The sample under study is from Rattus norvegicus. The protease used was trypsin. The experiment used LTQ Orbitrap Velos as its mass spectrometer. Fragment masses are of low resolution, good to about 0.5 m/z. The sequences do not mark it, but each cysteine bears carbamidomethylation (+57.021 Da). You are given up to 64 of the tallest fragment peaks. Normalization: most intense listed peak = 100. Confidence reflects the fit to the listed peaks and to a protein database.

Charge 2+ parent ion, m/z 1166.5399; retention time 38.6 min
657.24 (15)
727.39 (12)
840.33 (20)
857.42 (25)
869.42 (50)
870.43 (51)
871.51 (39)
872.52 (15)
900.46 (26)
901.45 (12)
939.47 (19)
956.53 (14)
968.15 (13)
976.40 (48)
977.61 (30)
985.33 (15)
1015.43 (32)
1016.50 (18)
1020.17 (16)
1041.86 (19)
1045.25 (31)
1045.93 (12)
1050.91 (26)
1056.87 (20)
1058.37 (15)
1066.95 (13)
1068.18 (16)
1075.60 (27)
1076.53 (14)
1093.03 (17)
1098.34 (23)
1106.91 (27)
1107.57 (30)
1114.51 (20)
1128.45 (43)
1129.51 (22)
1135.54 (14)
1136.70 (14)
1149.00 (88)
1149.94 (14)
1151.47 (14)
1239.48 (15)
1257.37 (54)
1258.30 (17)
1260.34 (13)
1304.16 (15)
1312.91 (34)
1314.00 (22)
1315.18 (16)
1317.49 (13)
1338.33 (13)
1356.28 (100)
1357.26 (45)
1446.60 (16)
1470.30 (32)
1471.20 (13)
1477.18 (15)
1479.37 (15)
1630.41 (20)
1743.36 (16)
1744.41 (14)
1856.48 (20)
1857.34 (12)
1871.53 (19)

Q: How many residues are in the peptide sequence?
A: 21 residues in total.

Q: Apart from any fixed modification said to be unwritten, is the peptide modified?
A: The answer is no.

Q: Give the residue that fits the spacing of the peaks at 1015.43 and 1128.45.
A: The gap equals 113.02 and corresponds to leucine or isoleucine (L/I), which has a residue mass of 113.08.

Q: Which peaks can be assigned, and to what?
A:
657.24  b7
900.46  b9
901.45  b9 isotope
976.40  y8
1015.43  b10
1016.50  b10 isotope
1045.25  y19(2+)
1058.37  y9-17
1075.60  y9
1076.53  y9 isotope
1128.45  b11
1129.51  b11 isotope
1239.48  b12-18
1257.37  b12
1258.30  b12 isotope
1317.49  y11

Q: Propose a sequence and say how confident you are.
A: LEGGKGDQDDLEVNCLQNNLT
Conf.: high, 99%

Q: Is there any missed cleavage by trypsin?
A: Yes: after K5 (1 in all).

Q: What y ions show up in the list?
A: y8, y9, y11 and y19.